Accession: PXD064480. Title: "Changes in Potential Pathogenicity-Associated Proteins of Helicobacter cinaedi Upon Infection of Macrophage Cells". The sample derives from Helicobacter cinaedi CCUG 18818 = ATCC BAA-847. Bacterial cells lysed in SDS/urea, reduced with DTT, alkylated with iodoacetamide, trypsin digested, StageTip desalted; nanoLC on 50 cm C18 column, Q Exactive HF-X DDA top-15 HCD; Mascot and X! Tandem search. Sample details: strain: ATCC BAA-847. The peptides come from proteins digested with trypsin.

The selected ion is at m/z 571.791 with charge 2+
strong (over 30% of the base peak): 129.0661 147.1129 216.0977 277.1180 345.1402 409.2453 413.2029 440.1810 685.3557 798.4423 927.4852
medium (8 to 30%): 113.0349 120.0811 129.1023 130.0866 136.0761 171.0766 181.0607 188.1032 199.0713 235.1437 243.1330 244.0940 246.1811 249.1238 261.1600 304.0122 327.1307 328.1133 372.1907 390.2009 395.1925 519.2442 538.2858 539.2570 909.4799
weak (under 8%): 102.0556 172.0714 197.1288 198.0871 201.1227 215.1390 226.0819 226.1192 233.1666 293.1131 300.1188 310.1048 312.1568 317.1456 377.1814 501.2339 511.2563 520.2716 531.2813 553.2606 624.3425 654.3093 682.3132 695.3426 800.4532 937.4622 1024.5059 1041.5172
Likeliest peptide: TNEIFEYVK 99%
Mods: none
Calculated monoisotopic mass: 1141.5655 Da
Explained intensity: 75%
Cleavages seen: 8 of 8
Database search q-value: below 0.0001
Precursor neutral mass: 1141.567 Da
Order taken from the database: none
Fragment assignments: 102.0556 -> imm E, 120.0811 -> imm F, 129.1023 -> y1-H2O, 130.0866 -> y1-NH3, 136.0761 -> imm Y, 147.1129 -> y1, 188.1032 -> a2, 198.0871 -> b2-H2O, 199.0713 -> b2-NH3, 215.1390 -> internal-EI-CO, 216.0977 -> b2, 226.0819 -> internal-NE-H2O, 233.1666 -> internal-IF-CO, 243.1330 -> internal-EI, 244.0940 -> internal-NE, 246.1811 -> y2, 249.1238 -> internal-FE-CO, 261.1600 -> internal-IF, 277.1180 -> internal-FE, 293.1131 -> internal-EY, 317.1456 -> a3, 327.1307 -> b3-H2O, 328.1133 -> b3-NH3, 345.1402 -> b3, 372.1907 -> internal-EIF-H2O, 390.2009 -> internal-EIF, 409.2453 -> y3, 440.1810 -> internal-FEY, 519.2442 -> internal-EIFE, 520.2716 -> y4-H2O, 538.2858 -> y4, 685.3557 -> y5, 798.4423 -> y6, 909.4799 -> y7-H2O, 927.4852 -> y7, 1024.5059 -> y8-NH3, 1041.5172 -> y8